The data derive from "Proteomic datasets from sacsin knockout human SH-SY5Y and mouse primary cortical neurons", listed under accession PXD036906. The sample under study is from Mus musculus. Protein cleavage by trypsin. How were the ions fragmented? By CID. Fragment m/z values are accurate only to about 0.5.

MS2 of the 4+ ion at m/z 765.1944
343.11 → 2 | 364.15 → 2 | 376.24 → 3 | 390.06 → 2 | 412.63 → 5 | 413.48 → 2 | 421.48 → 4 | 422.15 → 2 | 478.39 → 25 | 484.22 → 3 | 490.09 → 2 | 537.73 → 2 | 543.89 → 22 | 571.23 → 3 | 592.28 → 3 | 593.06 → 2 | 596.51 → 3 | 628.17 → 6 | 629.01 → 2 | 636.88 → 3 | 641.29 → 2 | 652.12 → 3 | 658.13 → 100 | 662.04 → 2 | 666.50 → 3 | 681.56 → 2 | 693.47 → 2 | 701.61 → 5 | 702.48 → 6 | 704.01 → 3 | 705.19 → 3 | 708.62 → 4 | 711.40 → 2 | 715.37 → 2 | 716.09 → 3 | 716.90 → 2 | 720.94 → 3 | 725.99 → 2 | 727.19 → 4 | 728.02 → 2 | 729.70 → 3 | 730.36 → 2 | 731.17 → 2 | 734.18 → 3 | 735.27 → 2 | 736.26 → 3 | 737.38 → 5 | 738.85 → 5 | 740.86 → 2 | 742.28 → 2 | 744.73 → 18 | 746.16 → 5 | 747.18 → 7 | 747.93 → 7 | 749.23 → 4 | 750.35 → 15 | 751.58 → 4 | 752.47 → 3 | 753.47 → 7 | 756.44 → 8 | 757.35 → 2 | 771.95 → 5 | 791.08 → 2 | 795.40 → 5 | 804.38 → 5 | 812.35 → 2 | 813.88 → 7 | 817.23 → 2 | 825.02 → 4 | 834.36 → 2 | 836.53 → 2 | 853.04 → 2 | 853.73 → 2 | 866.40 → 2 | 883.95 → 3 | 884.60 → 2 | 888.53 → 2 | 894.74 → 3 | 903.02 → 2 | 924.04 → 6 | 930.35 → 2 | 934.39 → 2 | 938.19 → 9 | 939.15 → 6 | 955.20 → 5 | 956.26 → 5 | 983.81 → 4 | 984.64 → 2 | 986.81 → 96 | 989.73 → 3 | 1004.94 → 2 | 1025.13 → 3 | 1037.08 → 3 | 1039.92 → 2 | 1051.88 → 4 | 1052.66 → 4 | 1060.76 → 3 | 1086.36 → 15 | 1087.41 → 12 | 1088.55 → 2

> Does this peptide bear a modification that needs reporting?
Yes, this peptide has a TMT 6/10/11-plex tag on the N-terminus and a TMT 6/10/11-plex tag on K24.

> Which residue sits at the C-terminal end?
Lysine, written K.

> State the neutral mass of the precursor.
M = (m/z − 1.00728) × 4 = 3056.748 Da.

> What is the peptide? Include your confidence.
[TMT6plex]-LPAFSPLMPPAVISQTLLLDNPHK[TMT6plex] 0.99

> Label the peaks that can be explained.
b4 or y16³⁺: 658.13
y16²⁺: 986.81
b7²⁺: 478.39
b8²⁺: 543.89
b8: 1086.36
b8 iso1: 1087.41
y15²⁺: 938.19
b1: 343.11

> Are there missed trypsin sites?
Missed cleavages: none.